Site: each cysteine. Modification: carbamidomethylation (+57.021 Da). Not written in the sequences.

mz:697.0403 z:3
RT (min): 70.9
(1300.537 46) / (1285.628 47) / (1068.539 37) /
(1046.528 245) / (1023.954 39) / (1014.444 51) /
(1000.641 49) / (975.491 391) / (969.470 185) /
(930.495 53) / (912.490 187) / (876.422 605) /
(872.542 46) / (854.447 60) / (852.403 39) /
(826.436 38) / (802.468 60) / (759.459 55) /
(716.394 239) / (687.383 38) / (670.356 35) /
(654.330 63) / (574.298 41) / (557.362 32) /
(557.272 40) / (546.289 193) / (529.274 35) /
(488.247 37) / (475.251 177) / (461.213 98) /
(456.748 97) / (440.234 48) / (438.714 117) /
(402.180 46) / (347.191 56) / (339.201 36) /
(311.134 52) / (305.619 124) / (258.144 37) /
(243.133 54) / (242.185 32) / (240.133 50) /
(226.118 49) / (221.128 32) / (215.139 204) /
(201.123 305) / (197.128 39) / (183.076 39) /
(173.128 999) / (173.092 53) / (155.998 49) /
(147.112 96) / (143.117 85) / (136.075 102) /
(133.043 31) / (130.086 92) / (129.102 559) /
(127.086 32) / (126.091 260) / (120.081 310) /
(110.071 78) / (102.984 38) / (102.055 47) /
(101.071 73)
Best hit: FGANAILGVSLAVCK(+42.01)AGAAEK
ID confidence: very high
Alternatives: none close
PTMs: acetylation on K15 | Intensity explained: 72% | Bond coverage: 12 of 20 | Source protein: Beta-enolase (Eno3, P21550) | Stretches of unproven order: F1-A5, G8-S10, G17-A18, A19-E20
Assignments:
int. SL-CO 173.128
y8+ 876.422
y1-H2O+ 129.102
y9+ 975.491
imm. F 120.081
int. SL 201.123
imm. K(ac)-NH3 126.091
y10+ 1046.528
y7+ 716.394
y6+ 546.289
b10-H2O+ 912.490
y5+ 475.251
y8++ 438.714
b5+ 461.213
y1+ 147.112
y1-NH3+ 130.086
imm. K(ac) 143.117
y3+ 347.191
b10+ 930.495
imm. E 102.055
int. CK(+42.01)A 402.180
b6+ 574.298
b6-NH3+ 557.272
b7+ 687.383
b9-NH3+ 826.436
y9++ 488.247
y2-H2O+ 258.144
b7-NH3+ 670.356
imm. C(cam) 133.043

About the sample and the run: Sample: Mus musculus. The study asks how reduced PABPN1 levels cause muscle wasting by comparing proteome and acetylome of mouse muscles expressing shRNA against PABPN1 with control muscles. Acetylated peptides were enriched with anti-acetyl-lysine beads and analysed alongside total proteomes. The sample: genotype: PABPN1 knockdown (shRNA); extract: acetyl-lysine peptide enrichment. Digestion was done with trypsin. The spectra were recorded on Q Exactive.